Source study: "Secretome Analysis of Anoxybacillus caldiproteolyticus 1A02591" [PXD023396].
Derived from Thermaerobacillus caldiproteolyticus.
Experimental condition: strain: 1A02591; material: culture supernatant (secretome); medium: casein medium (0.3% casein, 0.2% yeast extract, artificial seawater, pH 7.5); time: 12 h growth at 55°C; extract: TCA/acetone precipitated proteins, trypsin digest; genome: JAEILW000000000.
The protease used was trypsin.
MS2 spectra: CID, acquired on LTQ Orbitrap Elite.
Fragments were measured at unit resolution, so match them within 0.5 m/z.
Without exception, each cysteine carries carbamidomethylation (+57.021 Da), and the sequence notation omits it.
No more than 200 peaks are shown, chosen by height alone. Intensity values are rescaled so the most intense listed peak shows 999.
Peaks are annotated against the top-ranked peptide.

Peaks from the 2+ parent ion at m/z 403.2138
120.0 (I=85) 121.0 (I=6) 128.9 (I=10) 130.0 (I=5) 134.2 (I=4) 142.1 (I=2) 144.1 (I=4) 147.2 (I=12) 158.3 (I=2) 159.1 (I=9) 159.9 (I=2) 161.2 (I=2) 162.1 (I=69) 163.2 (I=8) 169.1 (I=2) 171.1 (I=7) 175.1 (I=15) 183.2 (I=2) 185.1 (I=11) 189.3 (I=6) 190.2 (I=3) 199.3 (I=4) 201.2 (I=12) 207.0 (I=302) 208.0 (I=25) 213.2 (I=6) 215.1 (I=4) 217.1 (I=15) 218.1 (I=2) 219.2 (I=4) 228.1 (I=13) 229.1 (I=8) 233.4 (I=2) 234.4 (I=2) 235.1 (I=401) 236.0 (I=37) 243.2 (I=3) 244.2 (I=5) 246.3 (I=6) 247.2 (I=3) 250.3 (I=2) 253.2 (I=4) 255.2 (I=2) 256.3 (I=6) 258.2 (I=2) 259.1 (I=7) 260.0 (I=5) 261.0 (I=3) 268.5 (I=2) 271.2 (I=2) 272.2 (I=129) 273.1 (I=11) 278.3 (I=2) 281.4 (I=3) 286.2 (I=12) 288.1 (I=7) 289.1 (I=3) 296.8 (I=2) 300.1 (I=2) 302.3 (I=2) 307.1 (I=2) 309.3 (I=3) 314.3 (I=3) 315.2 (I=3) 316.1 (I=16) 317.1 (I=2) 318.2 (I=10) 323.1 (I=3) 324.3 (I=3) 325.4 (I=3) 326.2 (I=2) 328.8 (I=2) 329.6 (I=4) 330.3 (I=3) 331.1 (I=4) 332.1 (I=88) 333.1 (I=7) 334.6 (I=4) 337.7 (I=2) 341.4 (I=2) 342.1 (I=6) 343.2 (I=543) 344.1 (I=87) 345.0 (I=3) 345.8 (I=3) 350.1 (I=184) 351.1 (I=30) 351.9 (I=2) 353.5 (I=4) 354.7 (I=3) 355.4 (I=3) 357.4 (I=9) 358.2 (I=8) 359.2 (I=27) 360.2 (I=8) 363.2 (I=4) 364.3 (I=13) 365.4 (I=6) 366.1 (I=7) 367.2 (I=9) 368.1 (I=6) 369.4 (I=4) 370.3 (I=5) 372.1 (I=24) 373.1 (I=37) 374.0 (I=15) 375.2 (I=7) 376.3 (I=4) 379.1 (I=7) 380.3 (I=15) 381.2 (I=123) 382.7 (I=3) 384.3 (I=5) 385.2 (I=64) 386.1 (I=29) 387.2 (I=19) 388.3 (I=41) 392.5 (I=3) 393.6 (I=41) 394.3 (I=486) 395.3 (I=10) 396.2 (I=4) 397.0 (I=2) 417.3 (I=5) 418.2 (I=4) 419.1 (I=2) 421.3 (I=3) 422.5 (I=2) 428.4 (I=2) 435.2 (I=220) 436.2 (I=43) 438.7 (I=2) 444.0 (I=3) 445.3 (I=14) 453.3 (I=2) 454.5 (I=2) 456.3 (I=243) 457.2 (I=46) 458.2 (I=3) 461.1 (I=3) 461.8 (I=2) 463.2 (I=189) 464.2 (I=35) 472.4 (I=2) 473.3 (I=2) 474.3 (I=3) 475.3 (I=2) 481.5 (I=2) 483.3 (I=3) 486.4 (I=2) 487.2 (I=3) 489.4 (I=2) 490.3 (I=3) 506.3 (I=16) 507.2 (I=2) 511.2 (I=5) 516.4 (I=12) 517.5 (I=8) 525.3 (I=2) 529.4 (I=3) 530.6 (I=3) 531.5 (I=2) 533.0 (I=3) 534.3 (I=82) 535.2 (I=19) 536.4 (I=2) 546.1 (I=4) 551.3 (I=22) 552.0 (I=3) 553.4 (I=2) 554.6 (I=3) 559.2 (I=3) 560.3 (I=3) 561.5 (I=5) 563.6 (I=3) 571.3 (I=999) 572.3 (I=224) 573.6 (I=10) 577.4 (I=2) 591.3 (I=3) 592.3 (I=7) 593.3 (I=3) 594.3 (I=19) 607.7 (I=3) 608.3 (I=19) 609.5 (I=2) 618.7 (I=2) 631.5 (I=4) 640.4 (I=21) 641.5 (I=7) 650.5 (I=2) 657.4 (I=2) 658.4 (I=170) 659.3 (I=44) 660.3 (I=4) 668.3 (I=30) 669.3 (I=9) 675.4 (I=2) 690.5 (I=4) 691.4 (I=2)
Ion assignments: y2 +PR at 272.2, y3 +A at 343.2, y4 +I at 456.3, y5 +D at 571.3, y6 +S at 658.4, b2 +FS at 235.1, b3 +D at 350.1, b4 +I at 463.2, b5 +A at 534.3, y6-H2O at 640.4, b3-H2O at 332.1, a2 at 207.0, a4 at 435.2, precursor-H2O(2+) at 394.3, b3 M+1 at 351.1, y4 M+1 at 457.2, b4 M+1 at 464.2, b5 M+1 at 535.2, y5 M+1 at 572.3, y6-H2O M+1 at 641.5, y6 M+1 at 659.3
Sequence: FSDIAPR
Estimated confidence: 0.99
Also possible: n/a
Mods: none
Molecular formula: C36H56N10O11
Calculated monoisotopic mass: 804.4130 Da
Error: +0.1 ppm
Explained intensity: 74%
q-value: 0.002
Neutral mass: 804.413 Da
Cleavage: one end was not made by the enzyme
Order not shown by the fragments: P6-R7